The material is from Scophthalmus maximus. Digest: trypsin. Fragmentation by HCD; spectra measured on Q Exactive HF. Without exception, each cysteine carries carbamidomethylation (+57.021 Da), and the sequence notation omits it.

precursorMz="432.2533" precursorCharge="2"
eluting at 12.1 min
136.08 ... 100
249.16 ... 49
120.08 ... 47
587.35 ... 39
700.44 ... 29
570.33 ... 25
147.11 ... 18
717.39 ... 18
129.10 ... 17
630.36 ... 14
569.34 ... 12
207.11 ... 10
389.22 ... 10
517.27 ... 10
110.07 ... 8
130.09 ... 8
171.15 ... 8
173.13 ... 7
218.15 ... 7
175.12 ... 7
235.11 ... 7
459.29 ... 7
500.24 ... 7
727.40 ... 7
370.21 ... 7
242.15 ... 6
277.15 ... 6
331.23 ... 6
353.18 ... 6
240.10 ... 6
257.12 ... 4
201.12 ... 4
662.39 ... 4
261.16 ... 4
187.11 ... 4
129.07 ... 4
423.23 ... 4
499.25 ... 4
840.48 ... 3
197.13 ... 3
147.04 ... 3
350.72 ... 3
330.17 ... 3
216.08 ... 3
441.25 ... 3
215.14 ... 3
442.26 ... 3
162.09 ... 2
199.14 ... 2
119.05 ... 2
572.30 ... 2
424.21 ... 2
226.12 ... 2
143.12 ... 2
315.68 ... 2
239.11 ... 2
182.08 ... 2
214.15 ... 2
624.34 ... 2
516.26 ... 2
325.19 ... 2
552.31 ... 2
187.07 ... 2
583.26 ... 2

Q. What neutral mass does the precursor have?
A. Subtract 1.00728 from the m/z and multiply the result by 2: 862.492 Da.

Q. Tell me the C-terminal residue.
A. Lysine, i.e. K.

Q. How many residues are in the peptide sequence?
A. Its length is 7 residues.

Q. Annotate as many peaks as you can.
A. 147.11 = y1 +K; 218.15 = y2 +A; 331.23 = y3 +L; 459.29 = y4 +Q; 587.35 = y5 +Q; 700.44 = y6 +L; 350.72 = y6++; 277.15 = b2 +YL; 717.39 = b6; 129.10 = y1-H2O; 130.09 = y1-NH3; 201.12 = y2-NH3; 442.26 = y4-NH3; 570.33 = y5-NH3; 249.16 = a2; 214.15 = internal LQ-CO; 242.15 = internal LQ; 257.12 = internal QQ; 370.21 = internal LQQ; 441.25 = internal QQLA; 136.08 = immonium Y

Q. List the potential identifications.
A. YLQQLAK
Assignment confidence: 0.98